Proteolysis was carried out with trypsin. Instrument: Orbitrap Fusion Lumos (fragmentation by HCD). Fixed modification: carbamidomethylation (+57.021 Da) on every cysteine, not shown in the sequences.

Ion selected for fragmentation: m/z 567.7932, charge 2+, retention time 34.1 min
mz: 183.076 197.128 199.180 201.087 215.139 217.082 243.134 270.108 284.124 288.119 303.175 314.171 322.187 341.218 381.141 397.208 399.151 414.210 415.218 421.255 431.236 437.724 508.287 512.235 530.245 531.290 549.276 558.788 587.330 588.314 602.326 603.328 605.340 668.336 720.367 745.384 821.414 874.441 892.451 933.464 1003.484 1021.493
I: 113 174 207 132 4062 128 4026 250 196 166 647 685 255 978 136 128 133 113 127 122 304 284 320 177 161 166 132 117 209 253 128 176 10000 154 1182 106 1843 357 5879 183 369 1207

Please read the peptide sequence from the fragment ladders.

The 2+ precursor at m/z 567.7932 corresponds to a neutral mass of 1133.572 Da.

Start at 19.018 (water plus a proton) and follow the y series from the C-terminus:
y2 322.187: +303.169 = a gap that may be F + R (this step gives no order)
y3 421.255: +99.068 = V
y4 508.287: +87.032 = S
y5 605.340: +97.053 = P
y6 720.367: +115.027 = D
y7 821.414: +101.047 = T
y8 892.451: +71.037 = A
y9 1021.493: +129.042 = E
From the last y ion up to MH+: 113.09 = L/I

b fragments, read from the N-terminus, starting with one proton (1.007):
b2 243.134: +242.127 = a gap that may be E + L/I, or K + N (this step gives no order)
b3 314.171: +71.037 = A
b4 415.218: +101.047 = T
b5 530.245: +115.027 = D

Result: LEATDPSV<gap 303.169>, incomplete where a mass is shown. L is written for L/I.

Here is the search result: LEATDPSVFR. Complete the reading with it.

The gap of 303.169 is FR, calculated 303.170.
Calculated mass 1133.572 Da; observed 1133.572 Da.

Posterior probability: 0.99
Annotation: EA-18 internal at 183.08, EA internal at 201.09, a2 at 215.14, TD internal at 217.08, b2 at 243.13, ATD-18 internal at 270.11, ATD internal at 288.12, y5^2 at 303.18, b3 at 314.17, y2 at 322.19, b4-18 at 397.21, b4 at 415.22, y3 at 421.26, y8-18^2 at 437.72, y4 at 508.29, b5-18 at 512.24, b5 at 530.25, p-18^2 at 558.79, y5-18 at 587.33, y5-17 at 588.31, y5 at 605.34, y6 at 720.37, y7 at 821.41, y8-18 at 874.44, y8 at 892.45, y9-18 at 1003.48, y9 at 1021.49